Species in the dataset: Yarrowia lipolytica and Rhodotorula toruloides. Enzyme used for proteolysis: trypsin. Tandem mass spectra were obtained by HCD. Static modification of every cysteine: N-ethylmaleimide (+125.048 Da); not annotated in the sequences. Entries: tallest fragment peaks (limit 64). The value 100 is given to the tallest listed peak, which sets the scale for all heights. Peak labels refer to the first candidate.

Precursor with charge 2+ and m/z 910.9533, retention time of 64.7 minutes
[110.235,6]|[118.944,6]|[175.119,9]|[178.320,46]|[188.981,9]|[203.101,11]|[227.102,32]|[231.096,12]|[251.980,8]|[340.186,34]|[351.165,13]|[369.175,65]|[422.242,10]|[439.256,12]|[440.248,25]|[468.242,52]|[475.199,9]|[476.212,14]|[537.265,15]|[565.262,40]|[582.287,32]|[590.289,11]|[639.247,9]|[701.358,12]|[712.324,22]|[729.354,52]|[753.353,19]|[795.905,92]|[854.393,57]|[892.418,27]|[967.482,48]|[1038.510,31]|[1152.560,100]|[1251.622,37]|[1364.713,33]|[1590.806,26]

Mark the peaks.
175.119 y1 +R, 590.289 y5, 753.353 y6 +Y, 854.393 y7 +T, 967.482 y8 +L, 1038.510 y9 +A, 1152.560 y10 +N, 1251.622 y11 +V, 1364.713 y12 +L, 1590.806 y14 +PE, 795.905 y14++, 231.096 b2 +TE, 203.101 a2, 227.102 EP internal, 340.186 PEL internal, 439.256 PELV internal

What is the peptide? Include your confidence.
* TEPELVNALTYENATR: confident, 99%

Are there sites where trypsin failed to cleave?
It has none.